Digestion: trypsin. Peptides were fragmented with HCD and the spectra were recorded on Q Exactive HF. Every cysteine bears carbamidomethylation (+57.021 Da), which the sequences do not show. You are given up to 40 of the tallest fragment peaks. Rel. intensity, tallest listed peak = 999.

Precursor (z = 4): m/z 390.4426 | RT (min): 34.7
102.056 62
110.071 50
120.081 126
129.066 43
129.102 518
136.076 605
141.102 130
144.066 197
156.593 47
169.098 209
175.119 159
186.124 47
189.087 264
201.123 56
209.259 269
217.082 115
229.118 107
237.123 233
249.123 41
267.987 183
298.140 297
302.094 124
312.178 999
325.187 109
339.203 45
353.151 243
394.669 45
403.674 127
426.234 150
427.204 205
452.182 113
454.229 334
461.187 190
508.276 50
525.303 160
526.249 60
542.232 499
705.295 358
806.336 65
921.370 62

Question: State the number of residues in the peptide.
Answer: It contains 13 residues.

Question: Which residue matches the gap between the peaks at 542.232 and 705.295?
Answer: Gap: 163.063 | Match: tyrosine (Y) | Residue mass: 163.063

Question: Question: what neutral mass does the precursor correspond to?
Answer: Using (m/z − 1.00728) × 4, the mass is 1557.741 Da.

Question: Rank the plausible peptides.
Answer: VKPAEIDTYDDHR 0.99

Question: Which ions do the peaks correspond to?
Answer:
102.06  immonium E
110.07  immonium H
136.08  immonium Y
141.10  internal-PA-CO
156.59  y_2++
169.10  internal-PA
175.12  y_1
189.09  internal-DT-CO
201.12  internal-ID-CO
217.08  internal-DT
229.12  internal-ID
298.14  internal-PAE
312.18  y_2
353.15  y_5++
394.67  y_6-H2O++
403.67  y_6++
426.23  internal-KPAE
427.20  y_3
452.18  y_7-H2O++
461.19  y_7++
508.28  b_5-NH3
525.30  b_5
526.25  internal-PAEID
542.23  y_4
705.30  y_5
806.34  y_6
921.37  y_7

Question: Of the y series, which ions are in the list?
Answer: y1, y2, y3, y4, y5, y6 and y7.

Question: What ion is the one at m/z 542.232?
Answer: For m/z 542.232, the assignment is y_4: the last 4 residues (DDHR), charge 1+.